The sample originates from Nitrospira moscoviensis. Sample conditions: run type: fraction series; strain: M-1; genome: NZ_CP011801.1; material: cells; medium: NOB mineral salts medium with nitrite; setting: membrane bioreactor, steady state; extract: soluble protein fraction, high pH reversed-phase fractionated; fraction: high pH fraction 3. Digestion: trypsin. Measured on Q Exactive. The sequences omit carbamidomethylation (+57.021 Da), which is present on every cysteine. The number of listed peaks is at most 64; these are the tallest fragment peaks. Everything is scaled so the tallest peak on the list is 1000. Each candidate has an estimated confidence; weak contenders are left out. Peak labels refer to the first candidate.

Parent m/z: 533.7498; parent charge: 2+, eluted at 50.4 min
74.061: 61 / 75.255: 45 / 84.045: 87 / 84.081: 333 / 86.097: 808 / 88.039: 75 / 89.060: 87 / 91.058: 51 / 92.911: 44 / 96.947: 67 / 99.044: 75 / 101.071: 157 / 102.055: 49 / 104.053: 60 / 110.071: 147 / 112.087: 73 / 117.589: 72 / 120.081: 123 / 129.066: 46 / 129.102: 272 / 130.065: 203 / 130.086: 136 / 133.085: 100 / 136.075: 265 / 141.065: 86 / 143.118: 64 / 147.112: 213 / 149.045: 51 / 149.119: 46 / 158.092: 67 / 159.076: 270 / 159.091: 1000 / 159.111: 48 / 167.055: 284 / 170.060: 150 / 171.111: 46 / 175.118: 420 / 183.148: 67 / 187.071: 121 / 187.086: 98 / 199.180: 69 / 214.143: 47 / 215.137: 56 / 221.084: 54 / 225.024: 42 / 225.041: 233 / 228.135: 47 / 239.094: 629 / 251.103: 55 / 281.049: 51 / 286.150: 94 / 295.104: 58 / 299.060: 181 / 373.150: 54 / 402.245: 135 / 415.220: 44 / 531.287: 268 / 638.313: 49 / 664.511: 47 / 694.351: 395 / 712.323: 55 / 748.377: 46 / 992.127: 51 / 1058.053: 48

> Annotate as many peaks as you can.
ion	m/z
y1+ +R	175.118
y3+ +VQ	402.245
y4+ +E	531.287
y5+ +Y	694.351
b2+ +DA	187.071
b3+ +W	373.150
y1-NH3+	158.092
y2-NH3+	286.150
a1+	88.039
a2+	159.076
Imm-E-H2O	84.045
Imm-Q	101.071
Imm-E	102.055
Imm-R-NH3	112.087
Imm-Y	136.075
Imm-W	159.091

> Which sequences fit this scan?
DAWYEVQR (confident)

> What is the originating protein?
Peptidase U62 (pmbA, A0A0K2GA68), residues 206 to 213.

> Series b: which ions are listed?
b2 and b3.

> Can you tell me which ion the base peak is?
Peak m/z 159.091 -> Imm-W: the immonium ion of tryptophan.